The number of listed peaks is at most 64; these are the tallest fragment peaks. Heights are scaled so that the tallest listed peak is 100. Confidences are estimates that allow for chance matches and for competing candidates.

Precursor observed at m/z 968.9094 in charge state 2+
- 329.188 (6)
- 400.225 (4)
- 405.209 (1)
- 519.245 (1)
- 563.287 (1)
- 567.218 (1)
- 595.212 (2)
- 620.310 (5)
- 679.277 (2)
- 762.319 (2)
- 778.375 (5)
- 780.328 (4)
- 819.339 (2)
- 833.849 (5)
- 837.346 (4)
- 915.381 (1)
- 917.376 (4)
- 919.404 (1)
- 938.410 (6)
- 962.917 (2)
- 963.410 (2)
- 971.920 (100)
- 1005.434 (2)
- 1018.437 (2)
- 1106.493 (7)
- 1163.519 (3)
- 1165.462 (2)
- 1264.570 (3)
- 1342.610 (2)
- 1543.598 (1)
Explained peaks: y7 = 917.376 | y8 = 1018.437 | y11 = 1342.610 | b5 = 595.212 | b8 = 919.404 | a5 = 567.218
Peptide candidates:
  VDC(+57.02)GYPQVTPEQC(+57.02)NNR - 60%
Precursor neutral mass: 1935.804 Da

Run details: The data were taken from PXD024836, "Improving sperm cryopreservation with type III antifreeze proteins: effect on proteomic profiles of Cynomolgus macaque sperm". The sample: organism: Macaca fascicularis; material: sperm. Cleaved with trypsin. The peptides were measured on timsTOF Pro.